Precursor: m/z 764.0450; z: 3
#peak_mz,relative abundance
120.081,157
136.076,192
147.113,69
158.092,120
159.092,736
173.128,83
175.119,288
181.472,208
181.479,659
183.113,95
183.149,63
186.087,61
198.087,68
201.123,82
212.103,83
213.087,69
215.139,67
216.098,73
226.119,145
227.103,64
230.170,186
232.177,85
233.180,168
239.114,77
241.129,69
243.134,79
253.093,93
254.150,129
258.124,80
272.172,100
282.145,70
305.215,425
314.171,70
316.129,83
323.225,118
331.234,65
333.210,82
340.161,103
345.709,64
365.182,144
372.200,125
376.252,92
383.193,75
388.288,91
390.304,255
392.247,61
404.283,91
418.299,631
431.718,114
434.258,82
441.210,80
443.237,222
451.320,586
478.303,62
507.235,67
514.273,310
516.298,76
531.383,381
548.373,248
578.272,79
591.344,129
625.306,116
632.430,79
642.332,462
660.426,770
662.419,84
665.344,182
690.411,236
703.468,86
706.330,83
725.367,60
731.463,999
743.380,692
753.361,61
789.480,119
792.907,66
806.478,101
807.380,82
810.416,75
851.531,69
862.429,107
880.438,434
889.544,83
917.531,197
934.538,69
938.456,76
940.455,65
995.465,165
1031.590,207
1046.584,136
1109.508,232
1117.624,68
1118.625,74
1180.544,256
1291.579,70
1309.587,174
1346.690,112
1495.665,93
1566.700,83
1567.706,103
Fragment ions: y1-NH3 158.092, W immonium 159.092, y1 175.119, int AGG 186.087, tag ion 305.215, int LEA 314.171, y4-CH4SO 372.200, a1 390.304, b1 418.299, y5-CH4SO 443.237, y5 507.235, y6-CH4SO 514.273, b2 531.383, y6 578.272, a3 632.430, y7-CH4SO 642.332, b3 660.426, a4 703.468, y7 706.330, b4 731.463, y8-CH4SO 743.380, b11²⁺ 792.907, y8 807.380, y9-CH4SO 880.438, y10-CH4SO 995.465, b6 1046.584, y11-CH4SO 1109.508, b7 1117.624, b7 isotope 1118.625, y12-CH4SO 1180.544, y13-CH4SO 1309.587, b9 1346.690, y14-CH4SO 1495.665, y15-CH4SO 1566.700, y15-CH4SO isotope 1567.706
Possible sequences:
#1 (tmtpro)-ILEAWEANDHTQAAGGM(ox)R	very strong
Modifications: a TMTpro tag on the N-terminus and oxidation on M17
Explained intensity: 54%
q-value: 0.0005
Neutral mass: 2289.113 Da

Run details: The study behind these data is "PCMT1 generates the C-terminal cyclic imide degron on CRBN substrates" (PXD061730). Species in the dataset: Homo sapiens and Mus musculus. Digestion was done with trypsin. Instrument: Orbitrap Eclipse, HCD.